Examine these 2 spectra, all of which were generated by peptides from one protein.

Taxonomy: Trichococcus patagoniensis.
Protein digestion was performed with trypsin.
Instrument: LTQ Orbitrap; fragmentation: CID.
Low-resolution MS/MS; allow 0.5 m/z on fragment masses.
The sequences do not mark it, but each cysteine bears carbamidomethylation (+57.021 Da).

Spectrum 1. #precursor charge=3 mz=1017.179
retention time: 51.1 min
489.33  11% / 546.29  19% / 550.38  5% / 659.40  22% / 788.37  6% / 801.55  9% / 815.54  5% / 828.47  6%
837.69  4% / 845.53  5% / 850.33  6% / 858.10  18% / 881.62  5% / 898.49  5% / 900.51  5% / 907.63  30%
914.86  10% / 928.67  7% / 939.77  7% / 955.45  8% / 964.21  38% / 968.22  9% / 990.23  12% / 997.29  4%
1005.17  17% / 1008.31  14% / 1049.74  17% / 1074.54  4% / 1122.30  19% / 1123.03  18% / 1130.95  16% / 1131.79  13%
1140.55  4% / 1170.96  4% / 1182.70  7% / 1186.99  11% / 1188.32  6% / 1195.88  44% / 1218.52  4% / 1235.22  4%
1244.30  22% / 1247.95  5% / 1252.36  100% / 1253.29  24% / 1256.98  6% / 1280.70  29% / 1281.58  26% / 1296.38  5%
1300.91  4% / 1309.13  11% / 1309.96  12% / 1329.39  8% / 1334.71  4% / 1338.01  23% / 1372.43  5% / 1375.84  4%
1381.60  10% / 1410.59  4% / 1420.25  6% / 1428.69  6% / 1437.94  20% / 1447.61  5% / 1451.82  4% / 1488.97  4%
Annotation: 489.33: y5, 546.29: y6, 659.40: y7, 788.37: y8, 1008.31: y10, 1334.71: y13, 1447.61: y14, 1375.84: y25++, 964.21: b17++, 1195.88: b21++, 1252.36: b22++, 1309.96: b24++, 1338.01: b25++, 1381.60: b26++, 1218.52: y12-NH3, 1186.99: b21-H2O++, 1329.39: b25-H2O++, 1123.03: b20-NH3++ or b20-H2O++
Top candidate: LADHPEEVYAQAYDIVLNGYEIGGGSLR
How sure: 0.99

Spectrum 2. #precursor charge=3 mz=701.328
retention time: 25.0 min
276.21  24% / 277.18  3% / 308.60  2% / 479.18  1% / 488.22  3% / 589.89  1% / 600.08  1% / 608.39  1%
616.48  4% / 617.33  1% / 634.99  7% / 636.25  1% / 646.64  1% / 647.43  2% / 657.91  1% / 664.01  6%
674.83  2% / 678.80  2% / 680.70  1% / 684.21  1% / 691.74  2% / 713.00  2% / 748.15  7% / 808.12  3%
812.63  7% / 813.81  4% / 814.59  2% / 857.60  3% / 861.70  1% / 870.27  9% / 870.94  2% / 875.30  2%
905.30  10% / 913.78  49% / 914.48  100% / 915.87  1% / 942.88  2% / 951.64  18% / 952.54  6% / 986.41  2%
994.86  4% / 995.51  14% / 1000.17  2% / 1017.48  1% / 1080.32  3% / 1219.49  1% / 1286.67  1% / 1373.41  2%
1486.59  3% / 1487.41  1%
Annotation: 276.21: y2, 488.22: y4, 616.48: y5, 748.15: y13++, 812.63: y14++, 870.27: y15++, 951.64: y16++, 994.86: y17++, 664.01: y17+++, 1080.32: b9, 1486.59: b13, 808.12: b14++, 913.78: b16++, 905.30: b16-H2O++ or b16-NH3++, 617.33: y5 13C, 1487.41: b13 13C
Top candidate: ISYDEAMNRFGSDKPDTR
How sure: 0.99

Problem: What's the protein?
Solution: Aspartate--tRNA ligase (aspS, A0A2T5IKC0).

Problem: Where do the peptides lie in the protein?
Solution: ISYDEAMNRFGSDKPDTR (276-293), LADHPEEVYAQAYDIVLNGYEIGGGSLR (463-490).

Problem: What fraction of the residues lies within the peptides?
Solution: The peptides cover 46 of the 588 residues, i.e. 8%.